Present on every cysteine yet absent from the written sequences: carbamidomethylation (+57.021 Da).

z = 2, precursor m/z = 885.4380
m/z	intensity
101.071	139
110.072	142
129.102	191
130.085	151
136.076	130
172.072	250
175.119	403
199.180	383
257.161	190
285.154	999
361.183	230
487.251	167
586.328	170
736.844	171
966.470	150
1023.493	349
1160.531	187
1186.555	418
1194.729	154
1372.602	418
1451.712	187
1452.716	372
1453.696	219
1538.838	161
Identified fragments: 175.119: y1+ +R, 586.328: y5+, 966.470: y8+ +HQD, 1023.493: y9+ +G, 1186.555: y10+ +Y, 172.072: b2+ +GN, 285.154: b3+ +L, 257.161: a3+, 101.071: immonium Q, 110.072: immonium H, 136.076: immonium Y
Matches:
1. GNLLWYGHQDSPQVR	very strong
Elemental formula: C79H116N24O23; Theoretical neutral mass: 1768.8645 Da; Precursor error: -1.7 ppm; Explained intensity: 53%; Protein match: HAUS augmin-like complex subunit 5 (HAUS5, O94927); Protein's organism: Homo sapiens; Order not shown by the fragments: G1-N2, L4-W5, H8-D10, S11-V14

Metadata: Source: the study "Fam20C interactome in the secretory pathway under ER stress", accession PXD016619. Sample organism: Homo sapiens. Sample conditions: strain: HepG2; material: cells; genotype: FLAG-tagged Fam20C overexpression; extract: anti-FLAG immunoprecipitation, in-gel digest. The peptides come from proteins digested with trypsin. These are HCD spectra acquired on Q Exactive.